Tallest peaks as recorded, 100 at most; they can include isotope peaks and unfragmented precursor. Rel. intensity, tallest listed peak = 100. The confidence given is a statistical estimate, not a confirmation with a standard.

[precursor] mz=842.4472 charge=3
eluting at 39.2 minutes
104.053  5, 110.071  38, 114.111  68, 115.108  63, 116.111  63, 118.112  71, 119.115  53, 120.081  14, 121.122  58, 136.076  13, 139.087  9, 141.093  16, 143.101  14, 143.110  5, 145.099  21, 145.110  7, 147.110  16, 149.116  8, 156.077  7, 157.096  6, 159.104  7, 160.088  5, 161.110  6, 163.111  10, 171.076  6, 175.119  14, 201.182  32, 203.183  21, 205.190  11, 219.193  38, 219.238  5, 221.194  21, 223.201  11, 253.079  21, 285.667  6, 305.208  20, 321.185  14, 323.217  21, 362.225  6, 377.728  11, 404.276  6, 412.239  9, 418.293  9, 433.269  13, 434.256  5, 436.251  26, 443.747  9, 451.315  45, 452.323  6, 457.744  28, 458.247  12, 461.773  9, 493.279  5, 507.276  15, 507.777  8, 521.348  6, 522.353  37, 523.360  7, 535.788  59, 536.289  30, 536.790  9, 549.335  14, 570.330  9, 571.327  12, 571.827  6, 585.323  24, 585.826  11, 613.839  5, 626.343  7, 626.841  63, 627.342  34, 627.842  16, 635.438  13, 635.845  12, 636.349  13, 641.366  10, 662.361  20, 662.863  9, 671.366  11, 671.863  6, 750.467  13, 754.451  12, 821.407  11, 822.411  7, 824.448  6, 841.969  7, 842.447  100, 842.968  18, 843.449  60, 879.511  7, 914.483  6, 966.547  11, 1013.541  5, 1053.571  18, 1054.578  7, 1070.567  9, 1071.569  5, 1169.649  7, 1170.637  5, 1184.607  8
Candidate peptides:
1. [iTRAQ8plex]-QHALC[Carbamidomethyl]VGVTAMSSEDIAK[iTRAQ8plex] | 0.99
Molecular formula: C93[13C]14H181N29[15N]2O34S2
Calculated monoisotopic mass: 2524.3239 Da
Precursor error: -1.6 ppm
From protein: Putative malignant T-cell-amplified sequence 1-like (C7M84_015215, A0A423SR99)
Position in protein: 228-245
Order taken from the database: none
Annotated peaks:
- imm M, 104.053
- imm H, 110.071
- tag reporter, 114.111
- tag reporter, 115.108
- tag reporter, 116.111
- tag reporter, 118.112
- tag reporter, 119.115
- tag reporter, 121.122
- int(VG), 157.096
- b2^2, 285.667
- b3^2, 321.185
- b4^2, 377.728
- b1, 433.269
- y1, 451.315
- y1 M+1, 452.323
- b5^2, 457.744
- b5^2 M+1, 458.247
- b6^2, 507.276
- b6^2 M+1, 507.777
- y2, 522.353
- y2 M+1, 523.360
- b7^2, 535.788
- b7^2 M+1, 536.289
- b7^2 M+2, 536.790
- b2, 570.330
- b8^2, 585.323
- b8^2 M+1, 585.826
- b9-H2O^2, 626.841
- b9-H2O^2 M+1, 627.342
- b9-H2O^2 M+2, 627.842
- y3, 635.438
- b9^2, 635.845
- b9^2 M+1, 636.349
- b3, 641.366
- b10-H2O^2, 662.361
- b10-H2O^2 M+1, 662.863
- b10^2, 671.366
- b10^2 M+1, 671.863
- y4, 750.467
- b4, 754.451
- precursor^3, 842.447
- y5, 879.511
- b5, 914.483
- y6, 966.547
- b6, 1013.541
- y7, 1053.571
- y7 M+1, 1054.578
- b7, 1070.567
- b7 M+1, 1071.569
- b8, 1169.649
- y8, 1184.607

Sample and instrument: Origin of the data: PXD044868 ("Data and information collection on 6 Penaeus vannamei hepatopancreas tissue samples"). Taxon: Penaeus vannamei. Conditions of this sample: material: hepatopancreas; treatment: white spot syndrome virus infection; time: 12 h post infection. Enzyme used for proteolysis: trypsin. Spectra from Q Exactive HF.